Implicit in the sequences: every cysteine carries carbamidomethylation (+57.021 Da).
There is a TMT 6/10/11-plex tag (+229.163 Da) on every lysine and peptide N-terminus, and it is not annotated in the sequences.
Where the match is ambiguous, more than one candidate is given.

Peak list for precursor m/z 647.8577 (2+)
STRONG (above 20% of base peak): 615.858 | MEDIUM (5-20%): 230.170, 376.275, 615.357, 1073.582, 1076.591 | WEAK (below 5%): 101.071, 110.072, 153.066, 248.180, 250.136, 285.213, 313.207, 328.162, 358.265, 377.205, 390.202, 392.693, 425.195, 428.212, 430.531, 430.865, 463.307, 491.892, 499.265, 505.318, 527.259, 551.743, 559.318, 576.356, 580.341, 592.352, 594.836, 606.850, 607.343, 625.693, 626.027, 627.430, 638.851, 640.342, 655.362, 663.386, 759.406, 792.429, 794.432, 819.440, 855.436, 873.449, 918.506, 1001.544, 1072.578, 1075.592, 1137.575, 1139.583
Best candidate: M(ox)VQDAEK
Match confidence: very likely
Formula: C49[13C]8H97N11[15N]2O18S | Precursor mass error: +0.3 ppm | Bonds covered: 5 of 6 | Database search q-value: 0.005 | From protein: Heat shock 70 kDa protein cognate 4 (HSP70, B5AMI7)
Peak identities: 376.275 [y1]; 505.318 [y2]; 576.356 [y3]; 819.440 [y5]; 918.506 [y6]; 377.205 [b1]; 358.265 [y1-H2O]; 655.362 [b4-CH4SO]; 855.436 [b6-CH4SO]; 615.858 [precursor-CH4SO++]; 638.851 [precursor-H2O++]; 101.071 [imm. Q]; 230.170 [tag ion]

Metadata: Taxonomy: Eriocheir sinensis. Sample conditions: material: androgenic gland. Enzyme used for proteolysis: trypsin. Precursors were fragmented using HCD; instrument: Q Exactive HF.